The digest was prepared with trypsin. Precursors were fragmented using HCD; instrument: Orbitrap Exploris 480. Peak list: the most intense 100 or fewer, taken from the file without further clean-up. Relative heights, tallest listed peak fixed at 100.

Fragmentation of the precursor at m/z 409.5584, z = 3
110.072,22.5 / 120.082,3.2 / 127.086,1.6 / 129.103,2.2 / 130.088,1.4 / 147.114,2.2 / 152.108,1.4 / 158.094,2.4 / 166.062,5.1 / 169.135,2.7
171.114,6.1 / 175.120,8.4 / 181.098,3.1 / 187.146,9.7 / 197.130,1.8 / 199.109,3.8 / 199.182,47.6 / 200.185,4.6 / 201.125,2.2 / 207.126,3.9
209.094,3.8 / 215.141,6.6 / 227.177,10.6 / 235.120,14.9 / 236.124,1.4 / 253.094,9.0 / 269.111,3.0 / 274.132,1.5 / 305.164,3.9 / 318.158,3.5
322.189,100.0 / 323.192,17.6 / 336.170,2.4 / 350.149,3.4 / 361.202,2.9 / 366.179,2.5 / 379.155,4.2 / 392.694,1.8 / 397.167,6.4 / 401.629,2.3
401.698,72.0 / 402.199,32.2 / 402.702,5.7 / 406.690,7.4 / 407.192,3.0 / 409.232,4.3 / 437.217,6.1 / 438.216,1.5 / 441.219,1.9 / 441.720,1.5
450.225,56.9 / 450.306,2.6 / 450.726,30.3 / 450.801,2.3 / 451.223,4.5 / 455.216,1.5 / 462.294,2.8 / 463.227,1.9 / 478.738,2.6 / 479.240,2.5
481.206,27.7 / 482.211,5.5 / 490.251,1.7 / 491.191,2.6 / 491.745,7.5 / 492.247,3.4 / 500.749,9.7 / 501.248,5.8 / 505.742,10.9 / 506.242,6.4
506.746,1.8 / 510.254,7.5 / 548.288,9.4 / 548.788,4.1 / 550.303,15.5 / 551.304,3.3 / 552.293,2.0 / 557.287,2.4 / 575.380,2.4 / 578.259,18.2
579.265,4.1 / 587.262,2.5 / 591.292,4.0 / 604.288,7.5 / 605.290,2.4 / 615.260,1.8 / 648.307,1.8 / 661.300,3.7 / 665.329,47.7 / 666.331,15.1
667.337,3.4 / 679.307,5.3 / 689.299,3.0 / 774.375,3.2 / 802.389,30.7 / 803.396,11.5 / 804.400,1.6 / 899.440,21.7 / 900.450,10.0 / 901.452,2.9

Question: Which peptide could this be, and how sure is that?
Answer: LLTPHDIDFR (prob. 99%)

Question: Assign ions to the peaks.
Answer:
mz,ion
322.189,y2
401.698,y6++
450.225,y7++
665.329,y5
199.182,a2
402.199,y6++ isotope
802.389,y6
450.726,y7++ isotope
481.206,int. HDID
110.072,immonium H
899.440,y7
578.259,int. PHDID
323.192,y2 isotope
550.303,y4
666.331,y5 isotope
235.120,int. PH
803.396,y6 isotope
227.177,b2
900.450,y7 isotope
187.146,int. LT-CO
500.749,y8++
548.288,y9-H2O++
253.094,int. HD
175.120,y1
491.745,y8-H2O++
215.141,int. LT
171.114,int. TP-CO
437.217,y3
501.248,y8++ isotope
402.702,y6++ 2nd isotope
482.211,int. HDID isotope
200.185,a2 isotope
548.788,y9-H2O++ isotope
579.265,int. PHDID isotope
305.164,y2-NH3
207.126,int. PH-CO
199.109,int. TP
318.158,int. TPH-H2O
492.247,y8-H2O++ isotope
350.149,int. PHD
667.337,y5 2nd isotope
551.304,y4 isotope
120.082,immonium F
181.098,int. TP-H2O
901.452,y7 2nd isotope
366.179,int. HDI
557.287,y9++
158.094,y1-NH3
336.170,int. TPH
441.219,y7-H2O++
648.307,y5-NH3
392.694,y6-H2O++
197.130,int. LT-H2O
804.400,y6 2nd isotope
441.720,y7-H2O++ isotope
438.216,y3 isotope
236.124,int. PH isotope

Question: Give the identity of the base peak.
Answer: m/z 322.189 is identified as y2, representing the last 2 residues (FR), charge 1+.

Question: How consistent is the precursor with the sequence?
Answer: Compared with the calculated m/z (409.5558), the error amounts to +6.4 ppm.

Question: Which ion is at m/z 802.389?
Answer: That's y6 at m/z 802.389, in other words the last 6 residues (HDIDFR), charge 1+.